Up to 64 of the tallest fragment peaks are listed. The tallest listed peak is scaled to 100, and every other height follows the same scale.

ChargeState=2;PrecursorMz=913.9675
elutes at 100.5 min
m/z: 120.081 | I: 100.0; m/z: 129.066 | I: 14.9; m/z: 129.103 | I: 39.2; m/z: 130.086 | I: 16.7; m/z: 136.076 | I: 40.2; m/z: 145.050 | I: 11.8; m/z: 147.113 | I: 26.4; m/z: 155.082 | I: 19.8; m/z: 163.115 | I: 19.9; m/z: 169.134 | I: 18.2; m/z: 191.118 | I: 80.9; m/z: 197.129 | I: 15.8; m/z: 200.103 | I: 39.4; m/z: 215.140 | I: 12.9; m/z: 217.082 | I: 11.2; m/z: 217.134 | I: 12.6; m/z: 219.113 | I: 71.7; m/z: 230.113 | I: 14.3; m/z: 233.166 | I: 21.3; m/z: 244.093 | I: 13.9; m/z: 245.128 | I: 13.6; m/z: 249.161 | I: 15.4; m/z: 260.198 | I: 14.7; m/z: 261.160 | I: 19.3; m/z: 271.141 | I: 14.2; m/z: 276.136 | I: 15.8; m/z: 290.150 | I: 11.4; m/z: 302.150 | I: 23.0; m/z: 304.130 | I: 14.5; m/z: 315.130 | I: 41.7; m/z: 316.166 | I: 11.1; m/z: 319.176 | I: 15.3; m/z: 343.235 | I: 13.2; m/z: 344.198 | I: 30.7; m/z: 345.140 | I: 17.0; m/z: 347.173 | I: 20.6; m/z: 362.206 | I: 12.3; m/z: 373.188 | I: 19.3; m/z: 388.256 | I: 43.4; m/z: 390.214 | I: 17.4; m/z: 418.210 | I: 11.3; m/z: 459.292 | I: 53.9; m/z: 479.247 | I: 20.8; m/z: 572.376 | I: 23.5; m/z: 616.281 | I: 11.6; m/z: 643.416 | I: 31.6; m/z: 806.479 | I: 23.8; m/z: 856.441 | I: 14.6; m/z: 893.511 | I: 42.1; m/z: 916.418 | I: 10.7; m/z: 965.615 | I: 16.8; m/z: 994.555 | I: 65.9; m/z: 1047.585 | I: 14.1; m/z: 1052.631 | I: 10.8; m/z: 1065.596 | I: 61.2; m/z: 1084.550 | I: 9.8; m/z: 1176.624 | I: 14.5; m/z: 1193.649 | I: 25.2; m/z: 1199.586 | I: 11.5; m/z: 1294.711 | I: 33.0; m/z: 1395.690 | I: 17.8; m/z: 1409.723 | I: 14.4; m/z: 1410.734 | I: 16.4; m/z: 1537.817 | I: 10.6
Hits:
  AFAGADTQATSYALAGALK: 0.99
Modifications: none
Formula: C81H127N21O27
Calculated mass: 1825.9210 Da
Precursor neutral mass: 1825.920 Da
Residues the ladder does not order: A1-F2, G16-A17
Assigned peaks: [(147.113, "y1 +K"), (260.198, "y2 +L"), (388.256, "y4 +GA"), (459.292, "y5 +A"), (572.376, "y6 +L"), (643.416, "y7 +A"), (806.479, "y8 +Y"), (893.511, "y9 +S"), (994.555, "y10 +T"), (1065.596, "y11 +A"), (1193.649, "y12 +Q"), (1294.711, "y13 +T"), (1409.723, "y14 +D"), (219.113, "b2 +AF"), (290.150, "b3 +A"), (347.173, "b4 +G"), (418.210, "b5 +A"), (129.103, "y1-H2O"), (130.086, "y1-NH3"), (1047.585, "y11-H2O"), (1176.624, "y12-NH3"), (616.281, "b7-H2O"), (916.418, "b10-H2O"), (191.118, "a2"), (319.176, "a4"), (390.214, "a5"), (129.066, "int(AG)"), (200.103, "int(QA)"), (217.082, "int(DT)"), (230.113, "int(TQ)"), (244.093, "int(GAD)"), (276.136, "int(FAG)"), (315.130, "int(AGAD)"), (345.140, "int(DTQ)"), (120.081, "F immonium"), (136.076, "Y immonium"), (1410.734, "y14 13C")]

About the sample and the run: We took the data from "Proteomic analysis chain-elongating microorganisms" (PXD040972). Experimental condition: organism: Clostridium kluyveri-dominated enrichment culture; material: cell pellet; medium: mineral medium. Digestion of the proteins employed trypsin. The peptide ions were fragmented by HCD; the mass spectrometer was Q Exactive.